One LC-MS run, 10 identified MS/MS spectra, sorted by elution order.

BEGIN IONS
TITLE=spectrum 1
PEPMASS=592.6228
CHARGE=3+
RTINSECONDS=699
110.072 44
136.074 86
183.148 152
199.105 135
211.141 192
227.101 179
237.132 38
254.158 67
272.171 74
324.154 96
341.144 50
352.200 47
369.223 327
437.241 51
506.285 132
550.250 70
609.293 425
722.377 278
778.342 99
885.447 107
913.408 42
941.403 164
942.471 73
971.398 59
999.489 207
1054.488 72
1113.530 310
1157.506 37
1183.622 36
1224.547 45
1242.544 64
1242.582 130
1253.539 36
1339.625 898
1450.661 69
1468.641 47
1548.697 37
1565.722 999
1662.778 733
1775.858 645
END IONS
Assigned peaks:
- 110.072: imm H
- 136.074: imm Y
- 183.148: a2
- 211.141: b2
- 272.171: y2
- 324.154: internal-PPE
- 341.144: internal-PEN
- 352.200: y3-NH3
- 369.223: y3
- 437.241: b4
- 506.285: y4
- 550.250: internal-PPEPE
- 609.293: y5
- 722.377: y6
- 885.447: y7
- 942.471: y8
- 999.489: y9
- 1054.488: b10
- 1113.530: y10
- 1224.547: y11-H2O
- 1242.582: y11
- 1253.539: b12-NH3
- 1339.625: y12
- 1450.661: y13-H2O
- 1548.697: y14-NH3
- 1565.722: y14
- 1662.778: y15
- 1775.858: prec
Leading candidate: LPPEPENGGYICHPRP
P(correct): 99%
Precursor mass error: +0.3 ppm
Observed mass: 1774.847 Da

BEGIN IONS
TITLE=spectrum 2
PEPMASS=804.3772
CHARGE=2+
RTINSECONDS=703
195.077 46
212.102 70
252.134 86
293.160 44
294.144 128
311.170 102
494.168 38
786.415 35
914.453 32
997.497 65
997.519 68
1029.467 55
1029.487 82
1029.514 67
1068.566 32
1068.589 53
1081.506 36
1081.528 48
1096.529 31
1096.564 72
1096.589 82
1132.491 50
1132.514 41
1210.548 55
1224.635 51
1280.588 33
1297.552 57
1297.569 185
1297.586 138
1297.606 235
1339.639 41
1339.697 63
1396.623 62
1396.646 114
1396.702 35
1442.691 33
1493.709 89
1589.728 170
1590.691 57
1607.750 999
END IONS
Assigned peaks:
- 195.077: b2-NH3
- 212.102: b2
- 293.160: b3-H2O
- 294.144: b3-NH3
- 311.170: b3
- 494.168: y4-H2O
- 997.497: b9
- 1081.506: y9
- 1096.564: b10
- 1210.548: y10
- 1224.635: b11
- 1297.586: y11
- 1339.639: b12
- 1396.646: y12
- 1442.691: b13
- 1493.709: y13
- 1607.750: prec
Leading candidate: NPVSEERGKVQDCF
P(correct): 99%
Precursor mass error: -0.7 ppm
Observed mass: 1606.740 Da

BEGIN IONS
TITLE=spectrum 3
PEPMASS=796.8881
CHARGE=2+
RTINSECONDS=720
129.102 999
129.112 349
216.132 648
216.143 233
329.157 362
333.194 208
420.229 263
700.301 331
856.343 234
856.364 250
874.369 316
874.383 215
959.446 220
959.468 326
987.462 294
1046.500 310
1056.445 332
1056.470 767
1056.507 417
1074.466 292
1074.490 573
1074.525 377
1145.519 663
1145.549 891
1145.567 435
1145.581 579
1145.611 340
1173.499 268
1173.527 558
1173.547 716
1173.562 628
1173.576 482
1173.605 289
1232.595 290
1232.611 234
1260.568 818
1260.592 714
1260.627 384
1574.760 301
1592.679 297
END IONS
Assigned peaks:
- 129.112: a1
- 329.157: b3
- 333.194: y2
- 420.229: y3
- 700.301: b7
- 856.364: b9-H2O
- 874.369: b9
- 987.462: b10
- 1056.470: b11-H2O
- 1074.490: b11
- 1145.567: a12
- 1173.547: b12
- 1232.595: a13
- 1260.592: b13
Leading candidate: RGDQGGESSLSVSKW
P(correct): 99%
Precursor mass error: +1.6 ppm
Observed mass: 1591.762 Da

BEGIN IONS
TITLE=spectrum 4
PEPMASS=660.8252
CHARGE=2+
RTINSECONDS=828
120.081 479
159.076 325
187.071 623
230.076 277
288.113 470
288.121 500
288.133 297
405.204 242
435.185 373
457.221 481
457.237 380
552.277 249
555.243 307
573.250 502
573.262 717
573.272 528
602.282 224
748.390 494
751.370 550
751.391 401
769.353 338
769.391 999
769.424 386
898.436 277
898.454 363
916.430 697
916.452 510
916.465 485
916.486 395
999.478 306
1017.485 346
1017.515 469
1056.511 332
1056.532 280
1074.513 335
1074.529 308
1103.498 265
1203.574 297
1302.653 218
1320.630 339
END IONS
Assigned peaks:
- 120.081: imm F
- 159.076: internal-GT
- 187.071: internal-GE
- 230.076: b2
- 288.121: internal-TGE
- 405.204: y4
- 552.277: y5
- 555.243: b6-H2O
- 573.262: b6
- 602.282: b12^2
- 748.390: y7
- 751.370: b8-H2O
- 769.391: b8
- 898.436: b9-H2O
- 916.452: b9
- 999.478: b10-H2O
- 1017.485: b10
- 1017.515: y10-NH3
- 1056.511: b11-H2O
- 1074.529: b11
- 1203.574: b12
Leading candidate: NDGKGTPVFTGEV
P(correct): 99%
Precursor mass error: +0.1 ppm
Observed mass: 1319.636 Da

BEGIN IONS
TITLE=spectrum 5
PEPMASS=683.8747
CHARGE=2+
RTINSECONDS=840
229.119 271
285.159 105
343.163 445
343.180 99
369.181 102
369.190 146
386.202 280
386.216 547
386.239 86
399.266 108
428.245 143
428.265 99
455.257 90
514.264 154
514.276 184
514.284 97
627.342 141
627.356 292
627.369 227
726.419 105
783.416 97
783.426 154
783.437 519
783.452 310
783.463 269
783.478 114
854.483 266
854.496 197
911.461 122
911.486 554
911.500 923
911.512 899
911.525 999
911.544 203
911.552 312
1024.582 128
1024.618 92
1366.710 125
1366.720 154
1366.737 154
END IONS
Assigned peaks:
- 229.119: b2
- 285.159: internal-NIG
- 343.163: b3
- 369.190: y4-NH3
- 386.216: y4
- 514.276: y5
- 627.342: y13^2
- 627.356: y6
- 726.419: y7
- 783.452: y8
- 854.483: y9
- 911.500: y10
- 1024.582: y11
Leading candidate: IDNIGAGVIQPGRG
P(correct): 99%
Precursor mass error: -1.2 ppm
Observed mass: 1365.735 Da

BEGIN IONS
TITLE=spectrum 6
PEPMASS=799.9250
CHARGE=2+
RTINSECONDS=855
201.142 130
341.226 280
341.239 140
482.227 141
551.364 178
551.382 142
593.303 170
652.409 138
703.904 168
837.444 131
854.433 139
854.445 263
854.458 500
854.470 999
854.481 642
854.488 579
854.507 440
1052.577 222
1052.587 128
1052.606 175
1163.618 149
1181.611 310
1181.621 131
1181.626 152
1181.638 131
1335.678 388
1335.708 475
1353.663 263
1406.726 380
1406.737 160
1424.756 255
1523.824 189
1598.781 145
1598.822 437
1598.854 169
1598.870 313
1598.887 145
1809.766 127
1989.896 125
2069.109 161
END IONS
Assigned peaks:
- 341.226: b3
- 551.364: b5
- 652.409: b6
- 837.444: b8-NH3
- 854.470: b8
- 1052.577: b10
- 1163.618: b11-H2O
- 1181.621: b11
- 1335.678: b13-H2O
- 1406.726: b14-H2O
- 1424.756: b14
- 1523.824: b15
Leading candidate: RLAPITSDPTEATAVG
P(correct): 99%
Precursor mass error: +2.7 ppm
Observed mass: 1597.835 Da

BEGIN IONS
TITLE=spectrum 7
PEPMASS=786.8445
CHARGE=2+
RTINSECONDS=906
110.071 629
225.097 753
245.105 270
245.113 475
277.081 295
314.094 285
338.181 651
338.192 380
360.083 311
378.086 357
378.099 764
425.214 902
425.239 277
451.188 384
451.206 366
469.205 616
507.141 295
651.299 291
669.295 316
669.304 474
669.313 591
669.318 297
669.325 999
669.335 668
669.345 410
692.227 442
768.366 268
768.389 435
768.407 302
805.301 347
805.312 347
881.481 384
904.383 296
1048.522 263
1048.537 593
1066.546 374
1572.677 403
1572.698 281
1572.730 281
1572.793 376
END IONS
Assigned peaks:
- 110.071: imm H
- 245.113: y2
- 338.181: internal-SIH
- 360.083: b3-H2O
- 378.099: b3
- 425.214: internal-SIHS
- 451.188: y4-H2O
- 469.205: y4
- 507.141: b4
- 651.299: y6-H2O
- 669.318: y6
- 692.227: b6
- 768.389: y7
- 805.301: b7
- 881.481: y8
- 904.383: b8
- 1048.537: y10-H2O
- 1066.546: y10
Leading candidate: DDM[Oxidation]EGQLVSIHSPE
P(correct): 99%
Precursor mass error: -1.8 ppm
Observed mass: 1571.674 Da

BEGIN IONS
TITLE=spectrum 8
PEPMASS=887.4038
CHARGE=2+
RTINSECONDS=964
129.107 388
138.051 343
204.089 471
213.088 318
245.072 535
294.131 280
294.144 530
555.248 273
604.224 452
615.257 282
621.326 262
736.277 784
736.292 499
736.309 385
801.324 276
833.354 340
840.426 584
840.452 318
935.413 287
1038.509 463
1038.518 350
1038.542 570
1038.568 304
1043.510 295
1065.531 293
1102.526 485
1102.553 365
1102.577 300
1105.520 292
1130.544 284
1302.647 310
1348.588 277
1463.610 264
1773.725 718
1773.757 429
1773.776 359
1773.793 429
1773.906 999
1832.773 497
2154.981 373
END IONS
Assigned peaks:
- 294.144: b3-NH3
- 555.248: b5
- 736.277: y6
- 1038.518: b10
- 1105.520: y10
- 1348.588: y12
- 1463.610: y13
- 1773.793: prec
Leading candidate: NPVDENGAKIPDEFDN
P(correct): 90%
Precursor mass error: +4.4 ppm
Observed mass: 1772.793 Da

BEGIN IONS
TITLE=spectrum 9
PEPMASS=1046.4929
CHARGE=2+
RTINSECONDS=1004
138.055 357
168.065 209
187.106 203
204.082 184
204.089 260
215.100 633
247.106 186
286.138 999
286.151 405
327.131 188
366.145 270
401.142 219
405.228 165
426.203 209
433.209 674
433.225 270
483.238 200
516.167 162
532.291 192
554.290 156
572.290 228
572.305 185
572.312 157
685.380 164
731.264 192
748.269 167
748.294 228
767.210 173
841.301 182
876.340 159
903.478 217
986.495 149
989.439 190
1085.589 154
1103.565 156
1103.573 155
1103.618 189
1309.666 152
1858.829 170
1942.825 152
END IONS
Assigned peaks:
- 187.106: a2
- 215.100: b2
- 247.106: y2
- 286.138: b3
- 401.142: y4-NH3
- 433.209: b4
- 516.167: y5-NH3
- 731.264: y7-NH3
- 748.294: y7
- 876.340: y8
- 986.495: b9-H2O
- 989.439: y9
- 1103.573: b10
Leading candidate: DVAFVKDQTVIQNTDGNNN
P(correct): 90%
Precursor mass error: -7.5 ppm
Observed mass: 2090.971 Da

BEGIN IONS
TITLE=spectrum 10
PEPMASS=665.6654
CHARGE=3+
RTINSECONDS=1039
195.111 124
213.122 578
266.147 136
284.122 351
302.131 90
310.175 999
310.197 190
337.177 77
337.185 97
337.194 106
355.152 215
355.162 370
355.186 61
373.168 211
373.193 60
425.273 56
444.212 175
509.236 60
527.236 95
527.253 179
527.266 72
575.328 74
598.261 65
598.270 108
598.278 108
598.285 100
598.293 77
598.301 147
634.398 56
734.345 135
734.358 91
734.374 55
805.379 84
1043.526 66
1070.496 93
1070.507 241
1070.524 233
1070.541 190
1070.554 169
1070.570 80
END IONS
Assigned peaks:
- 195.111: y2-H2O
- 213.122: y2
- 266.147: internal-APP
- 284.122: b3-H2O
- 302.131: b3
- 310.175: y3
- 337.185: internal-APPA
- 355.162: b4-H2O
- 373.168: b4
- 444.212: b5
- 527.253: b6-H2O
- 575.328: y6
- 598.285: b7-H2O
- 1043.526: y12
Leading candidate: [Acetyl]-SATAATAPPAAPAGEGGPPAPPP
P(correct): 90%
Precursor mass error: -0.1 ppm
Observed mass: 1993.974 Da

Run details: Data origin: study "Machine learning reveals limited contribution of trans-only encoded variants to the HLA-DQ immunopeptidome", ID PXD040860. The specimen is from Homo sapiens. The peptides went into the measurement without being digested by a protease. MS instrument: TripleTOF 5600.